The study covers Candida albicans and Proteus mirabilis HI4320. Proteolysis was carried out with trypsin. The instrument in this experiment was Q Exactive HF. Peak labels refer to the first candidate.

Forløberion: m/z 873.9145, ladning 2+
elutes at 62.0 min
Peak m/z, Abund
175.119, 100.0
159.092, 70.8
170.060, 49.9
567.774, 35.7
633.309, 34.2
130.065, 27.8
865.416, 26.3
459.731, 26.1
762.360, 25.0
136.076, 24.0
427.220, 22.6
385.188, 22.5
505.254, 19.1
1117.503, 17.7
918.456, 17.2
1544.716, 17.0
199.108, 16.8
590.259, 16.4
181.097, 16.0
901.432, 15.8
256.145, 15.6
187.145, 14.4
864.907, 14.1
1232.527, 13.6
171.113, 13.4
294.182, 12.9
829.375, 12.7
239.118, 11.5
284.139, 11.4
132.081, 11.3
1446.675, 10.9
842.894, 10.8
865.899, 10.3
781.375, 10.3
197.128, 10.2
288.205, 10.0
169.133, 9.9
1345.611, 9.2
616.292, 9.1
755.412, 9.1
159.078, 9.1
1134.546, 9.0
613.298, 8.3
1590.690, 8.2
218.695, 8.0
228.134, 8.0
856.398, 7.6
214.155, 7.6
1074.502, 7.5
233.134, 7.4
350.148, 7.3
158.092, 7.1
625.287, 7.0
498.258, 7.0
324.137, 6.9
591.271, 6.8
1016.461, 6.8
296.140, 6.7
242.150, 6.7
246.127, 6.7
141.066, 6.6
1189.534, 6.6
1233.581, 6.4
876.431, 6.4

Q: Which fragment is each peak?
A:
175.119 y1
159.092 immonium W
567.774 y9++
633.309 y5
865.416 p-NH3++
459.731 y7++
762.360 y6
427.220 internal PTLD
385.188 b3
505.254 y4
1117.503 y9-NH3
918.456 y7
199.108 internal PT
181.097 internal PT-H2O
901.432 y7-NH3
256.145 a2
864.907 p-H2O++
1232.527 y10-NH3
171.113 internal PT-CO
829.375 b7
284.139 b2
1446.675 y12-NH3
288.205 y2
1345.611 y11-NH3
616.292 y5-NH3
1134.546 y9
613.298 b5
158.092 y1-NH3
625.287 y10++
1016.461 y8-NH3

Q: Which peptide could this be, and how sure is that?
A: WPTLDTDREQGC(+57.02)IR (firm)

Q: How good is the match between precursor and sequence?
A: The expected m/z is 873.9150, making the error -0.6 ppm.

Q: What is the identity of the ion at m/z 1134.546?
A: m/z: 1134.546 | Ion: y9 | Description: the last 9 residues (TDREQGCIR), charge 1+

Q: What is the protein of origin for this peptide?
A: Dihydroxy-acid dehydratase (ilvD, B4F1U3, Proteus mirabilis), residues 397 to 410.